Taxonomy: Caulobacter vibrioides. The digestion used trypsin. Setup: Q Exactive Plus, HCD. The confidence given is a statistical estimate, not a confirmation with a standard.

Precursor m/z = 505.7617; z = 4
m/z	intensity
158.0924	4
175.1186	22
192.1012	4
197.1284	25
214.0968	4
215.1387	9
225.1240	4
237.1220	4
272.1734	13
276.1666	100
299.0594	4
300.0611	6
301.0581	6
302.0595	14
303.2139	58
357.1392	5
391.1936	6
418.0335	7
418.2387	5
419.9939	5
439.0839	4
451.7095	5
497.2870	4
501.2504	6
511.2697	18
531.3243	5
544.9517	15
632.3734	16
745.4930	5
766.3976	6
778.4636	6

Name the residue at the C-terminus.
R = arginine.

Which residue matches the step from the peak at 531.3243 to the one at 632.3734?
A gap of 101.0491 fits threonine (T), residue mass 101.0477.

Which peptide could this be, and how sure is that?
(pyro)-QLYTGATHRDYVTLDKR (almost certain, 99%)

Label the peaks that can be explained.
158.0924  y1-NH3
175.1186  y1
197.1284  a2
215.1387  int(TL)
225.1240  b2
303.2139  y2
418.2387  y3
511.2697  y13³⁺
531.3243  y4
544.9517  y14³⁺
632.3734  y5
766.3976  y13²⁺

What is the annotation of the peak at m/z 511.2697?
The ion at m/z 511.2697 is y13³⁺, corresponding to the last 13 residues (GATHRDYVTLDKR), charge 3+.

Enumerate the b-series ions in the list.
b2.